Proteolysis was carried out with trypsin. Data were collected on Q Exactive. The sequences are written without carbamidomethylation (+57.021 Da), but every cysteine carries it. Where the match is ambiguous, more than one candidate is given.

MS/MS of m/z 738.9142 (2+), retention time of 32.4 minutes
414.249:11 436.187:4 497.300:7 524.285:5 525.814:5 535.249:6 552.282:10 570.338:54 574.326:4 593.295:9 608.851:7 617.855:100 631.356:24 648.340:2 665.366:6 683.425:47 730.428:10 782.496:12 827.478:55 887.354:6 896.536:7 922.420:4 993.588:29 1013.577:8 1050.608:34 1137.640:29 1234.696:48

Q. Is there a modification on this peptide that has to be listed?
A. No, nothing to report.

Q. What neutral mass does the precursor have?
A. The expression (m/z − 1.00728) × 2 evaluates to 1475.814 Da.

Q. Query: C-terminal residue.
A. It is arginine (R).

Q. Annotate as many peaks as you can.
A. 570.338 [y5], 683.425 [y6], 782.496 [y7], 896.536 [y8], 993.588 [y9], 497.300 [y9 2+], 1050.608 [y10], 525.814 [y10 2+], 1137.640 [y11], 1234.696 [y12], 617.855 [y12 2+], 608.851 [y12-H2O 2+], 552.282 [int. PSGPNV]

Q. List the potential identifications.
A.
1) LEPSGPNVLPLNAR 99%